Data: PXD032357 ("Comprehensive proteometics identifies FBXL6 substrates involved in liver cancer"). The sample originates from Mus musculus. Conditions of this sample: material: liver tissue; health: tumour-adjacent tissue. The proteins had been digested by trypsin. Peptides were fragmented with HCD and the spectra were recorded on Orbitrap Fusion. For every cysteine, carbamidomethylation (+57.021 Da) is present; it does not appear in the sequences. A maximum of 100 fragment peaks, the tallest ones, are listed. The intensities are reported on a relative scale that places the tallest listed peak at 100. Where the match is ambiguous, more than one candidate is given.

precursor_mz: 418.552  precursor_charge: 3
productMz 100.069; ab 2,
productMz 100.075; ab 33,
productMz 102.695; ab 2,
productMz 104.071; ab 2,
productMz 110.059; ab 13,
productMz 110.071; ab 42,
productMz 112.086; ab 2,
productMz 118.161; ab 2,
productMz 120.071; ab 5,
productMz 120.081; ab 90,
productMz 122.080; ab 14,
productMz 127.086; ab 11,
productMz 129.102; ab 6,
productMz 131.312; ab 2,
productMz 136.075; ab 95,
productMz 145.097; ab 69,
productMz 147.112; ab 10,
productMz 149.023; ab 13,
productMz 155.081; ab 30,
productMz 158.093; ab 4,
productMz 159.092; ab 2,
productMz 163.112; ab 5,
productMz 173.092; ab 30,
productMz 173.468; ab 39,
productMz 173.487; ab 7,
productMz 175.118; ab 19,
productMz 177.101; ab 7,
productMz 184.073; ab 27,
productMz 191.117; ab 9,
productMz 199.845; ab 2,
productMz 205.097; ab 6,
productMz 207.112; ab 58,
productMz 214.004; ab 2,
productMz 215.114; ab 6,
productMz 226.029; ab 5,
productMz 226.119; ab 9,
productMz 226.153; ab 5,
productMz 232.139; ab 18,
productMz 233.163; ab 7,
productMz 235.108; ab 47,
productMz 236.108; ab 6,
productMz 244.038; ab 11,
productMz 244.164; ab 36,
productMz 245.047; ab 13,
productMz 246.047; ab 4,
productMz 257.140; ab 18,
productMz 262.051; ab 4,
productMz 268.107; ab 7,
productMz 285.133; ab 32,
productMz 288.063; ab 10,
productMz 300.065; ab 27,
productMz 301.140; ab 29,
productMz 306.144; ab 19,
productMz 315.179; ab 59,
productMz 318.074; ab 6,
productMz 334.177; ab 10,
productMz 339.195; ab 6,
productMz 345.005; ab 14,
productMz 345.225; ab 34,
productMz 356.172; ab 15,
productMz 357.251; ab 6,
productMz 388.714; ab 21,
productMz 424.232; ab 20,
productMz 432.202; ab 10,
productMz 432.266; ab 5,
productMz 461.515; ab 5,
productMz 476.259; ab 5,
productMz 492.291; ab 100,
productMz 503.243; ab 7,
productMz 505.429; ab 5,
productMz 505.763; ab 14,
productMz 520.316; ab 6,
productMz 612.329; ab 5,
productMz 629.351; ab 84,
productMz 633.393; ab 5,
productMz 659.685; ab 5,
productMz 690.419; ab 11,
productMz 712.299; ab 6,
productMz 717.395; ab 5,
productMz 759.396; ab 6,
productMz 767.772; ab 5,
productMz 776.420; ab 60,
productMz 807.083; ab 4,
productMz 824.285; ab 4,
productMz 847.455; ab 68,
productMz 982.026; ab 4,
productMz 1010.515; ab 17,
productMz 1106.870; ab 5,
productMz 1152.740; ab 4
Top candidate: ATAYAFHFLGR
Estimated confidence: 99%
Explained intensity: 69%
Cleavage: one end was not made by the enzyme
Residues the ladder does not order: A1-T2
Annotation:
y1 +R	175.118
y2 +G	232.139
y3 +L	345.225
y4 +F	492.291
y5 +H	629.351
y5^2+	315.179
y6 +F	776.420
y6^2+	388.714
y7 +A	847.455
y7^2+	424.232
y8 +Y	1010.515
y8^2+	505.763
b2 +AT	173.092
y1-17	158.093
y2-17	215.114
y5-17	612.329
y6-17	759.396
b2-18	155.081
b3-18	226.119
a2	145.097
int. AY-28	207.112
int. AY	235.108
int. FH-28	257.140
int. FH	285.133
int. AYA	306.144
int. AFH	356.172
int. FHF	432.202
int. AFHF	503.243
immonium H	110.071
immonium R-17	112.086
immonium F	120.081
immonium Y	136.075